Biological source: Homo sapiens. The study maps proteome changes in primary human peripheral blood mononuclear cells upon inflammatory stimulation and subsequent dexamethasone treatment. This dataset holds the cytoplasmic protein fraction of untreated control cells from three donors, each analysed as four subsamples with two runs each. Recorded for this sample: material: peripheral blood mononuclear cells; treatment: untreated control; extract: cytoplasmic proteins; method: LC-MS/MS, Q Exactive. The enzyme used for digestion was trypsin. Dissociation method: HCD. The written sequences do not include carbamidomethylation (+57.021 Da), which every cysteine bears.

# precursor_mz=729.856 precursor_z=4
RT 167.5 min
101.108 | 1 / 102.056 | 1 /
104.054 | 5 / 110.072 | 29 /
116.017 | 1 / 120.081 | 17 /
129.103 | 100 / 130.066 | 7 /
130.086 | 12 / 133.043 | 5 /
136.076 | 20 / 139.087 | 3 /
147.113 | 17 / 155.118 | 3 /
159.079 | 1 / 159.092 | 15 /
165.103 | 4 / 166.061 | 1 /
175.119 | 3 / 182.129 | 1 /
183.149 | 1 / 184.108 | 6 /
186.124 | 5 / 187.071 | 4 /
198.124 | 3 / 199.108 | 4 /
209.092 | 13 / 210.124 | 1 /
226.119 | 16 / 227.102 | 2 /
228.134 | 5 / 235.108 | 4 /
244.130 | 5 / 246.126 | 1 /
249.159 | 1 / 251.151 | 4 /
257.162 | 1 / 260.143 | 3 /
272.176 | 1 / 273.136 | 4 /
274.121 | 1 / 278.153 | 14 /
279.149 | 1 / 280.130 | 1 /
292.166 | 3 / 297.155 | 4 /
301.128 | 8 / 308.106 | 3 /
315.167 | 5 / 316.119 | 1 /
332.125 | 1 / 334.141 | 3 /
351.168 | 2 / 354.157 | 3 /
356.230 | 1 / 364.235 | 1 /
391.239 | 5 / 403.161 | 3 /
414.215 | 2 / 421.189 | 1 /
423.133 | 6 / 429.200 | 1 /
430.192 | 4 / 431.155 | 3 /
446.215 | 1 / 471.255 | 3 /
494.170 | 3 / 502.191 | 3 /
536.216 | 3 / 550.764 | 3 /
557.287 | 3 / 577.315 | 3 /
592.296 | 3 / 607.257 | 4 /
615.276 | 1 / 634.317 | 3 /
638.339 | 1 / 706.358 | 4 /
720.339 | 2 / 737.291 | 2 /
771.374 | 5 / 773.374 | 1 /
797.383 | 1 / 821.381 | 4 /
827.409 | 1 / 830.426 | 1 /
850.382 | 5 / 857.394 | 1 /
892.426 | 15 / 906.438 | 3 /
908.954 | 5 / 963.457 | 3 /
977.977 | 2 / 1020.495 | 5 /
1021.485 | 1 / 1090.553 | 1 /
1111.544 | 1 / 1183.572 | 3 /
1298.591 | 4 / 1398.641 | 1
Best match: DKADFCIIHYAGKVDYKADEWLMK
Conf.: 99%
Also possible: none close
Modifications: only the fixed ones
Formula: C133H198N32O38S2
Theoretical neutral mass: 2915.3986 Da
Share of listed intensity explained: 78%
Assigned peaks:
imm K	101.11
imm E	102.06
imm M	104.05
imm H	110.07
imm F	120.08
y1-H2O	129.10
y1-NH3	130.09
imm C(cam)	133.04
imm Y	136.08
y1	147.11
imm W	159.09
internal GK	186.12
internal AD	187.07
b2-H2O	226.12
b2-NH3	227.10
internal YA	235.11
b2	244.13
internal CI-CO	246.13
internal IH	251.15
internal AGK	257.16
y2-H2O	260.14
internal HY-CO	273.14
internal CI	274.12
y2	278.15
b5-H2O++	280.13
internal YK	292.17
b3-H2O	297.16
internal HY	301.13
internal FC	308.11
b3	315.17
internal ADF	334.14
internal AGKV	356.23
internal IIH	364.24
y3	391.24
internal IHY	414.22
internal FCI	421.19
internal DFC	423.13
b4	430.19
internal DEW	431.16
internal ADFC	494.17
internal ADEW	502.19
internal DFCI	536.22
b9++	550.76
y4	577.32
y9++	592.30
y5	706.36
b6	737.29
y6	821.38
y14++	827.41
b7	850.38
y7	892.43
y15++	908.95
b8	963.46
y18++	1090.55
y9	1183.57
y10	1298.59